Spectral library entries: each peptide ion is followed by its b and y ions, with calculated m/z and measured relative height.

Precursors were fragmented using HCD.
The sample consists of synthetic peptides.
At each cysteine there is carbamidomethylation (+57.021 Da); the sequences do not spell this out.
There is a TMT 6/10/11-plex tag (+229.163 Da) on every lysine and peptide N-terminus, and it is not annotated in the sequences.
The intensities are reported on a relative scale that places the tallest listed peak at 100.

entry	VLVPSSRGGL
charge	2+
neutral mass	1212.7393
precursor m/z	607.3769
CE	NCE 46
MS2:
1. [132.102:12] = y1
2. [189.123:7] = y2
3. [246.145:2] = y3
4. [329.239:73] = b1
5. [402.246:4] = y4
6. [442.323:100] = b2
7. [489.278:5] = y5
8. [541.391:76] = b3
9. [673.363:37] = y7
10. [725.476:6] = b5
11. [772.431:30] = y8
12. [885.515:22] = y9

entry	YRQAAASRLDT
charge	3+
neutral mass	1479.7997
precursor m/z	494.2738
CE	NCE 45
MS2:
1. [120.066:45] = y1
2. [235.092:16] = y2
3. [275.171:100] = b2++
4. [339.200:25] = b3++
5. [374.719:22] = b4++
6. [393.234:79] = b1
7. [445.756:75] = b6++
8. [489.272:72] = b7++
9. [549.335:82] = b2
10. [567.323:10] = b8++
11. [591.310:31] = y5
12. [662.347:76] = y6
13. [733.384:51] = y7
14. [804.421:24] = y8
15. [819.467:10] = b5
16. [890.505:6] = b6
17. [932.480:18] = y9
18. [977.537:15] = b7

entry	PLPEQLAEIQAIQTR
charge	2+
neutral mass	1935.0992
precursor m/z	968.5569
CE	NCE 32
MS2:
1. [175.119:11] = y1
2. [276.167:3] = y2
3. [327.223:4] = b1
4. [404.225:6] = y3
5. [440.307:100] = b2
6. [517.309:3] = y4
7. [588.346:4] = y5
8. [666.402:12] = b4
9. [716.405:6] = y6
10. [748.907:4] = y13++
11. [794.461:11] = b5
12. [829.489:17] = y7
13. [907.545:10] = b6
14. [958.532:7] = y8
15. [978.582:9] = b7
16. [1029.569:13] = y9
17. [1107.625:15] = b8
18. [1142.653:8] = y10
19. [1220.709:7] = b9
20. [1270.711:9] = y11
21. [1348.767:4] = b10
22. [1399.754:3] = y12
23. [1419.804:3] = b11
24. [1496.807:50] = y13
25. [1532.889:3] = b12
26. [1609.891:2] = y14

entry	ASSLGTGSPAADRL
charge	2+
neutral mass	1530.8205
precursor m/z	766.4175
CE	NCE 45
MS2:
1. [288.203:100] = y2
2. [301.207:52] = b1
3. [388.239:42] = b2
4. [403.230:7] = y3
5. [474.267:7] = y4
6. [475.271:59] = b3
7. [545.304:1] = y5
8. [588.355:30] = b4
9. [642.357:16] = y6
10. [645.377:31] = b5
11. [700.870:2] = b13++
12. [729.389:4] = y7
13. [746.425:15] = b6
14. [786.410:7] = y8
15. [803.446:24] = b7
16. [887.458:2] = y9
17. [890.478:25] = b8
18. [944.480:13] = y10
19. [1057.564:4] = y11
20. [1058.568:4] = b10
21. [1144.596:4] = y12
22. [1231.628:6] = y13

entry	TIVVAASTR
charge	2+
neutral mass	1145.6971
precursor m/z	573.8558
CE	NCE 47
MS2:
1. [175.119:100] = y1
2. [276.167:18] = y2
3. [331.218:84] = b1
4. [363.199:9] = y3
5. [434.236:9] = y4
6. [444.302:70] = b2
7. [505.273:12] = y5
8. [543.370:81] = b3
9. [604.341:10] = y6
10. [642.439:42] = b4
11. [703.410:9] = y7
12. [713.476:21] = b5
13. [784.513:5] = b6
14. [816.494:7] = y8

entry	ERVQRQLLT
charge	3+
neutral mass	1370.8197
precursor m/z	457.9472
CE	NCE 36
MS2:
1. [120.066:40] = y1
2. [233.150:7] = y2
3. [258.161:23] = b2++
4. [359.213:10] = b1
5. [371.724:7] = b4++
6. [429.264:17] = y7++
7. [449.775:100] = b5++
8. [507.314:10] = y8++
9. [513.804:17] = b6++
10. [570.346:13] = b7++
11. [626.888:3] = b8++
12. [630.393:7] = y5
13. [742.441:10] = b4
14. [758.452:10] = y6
15. [857.520:13] = y7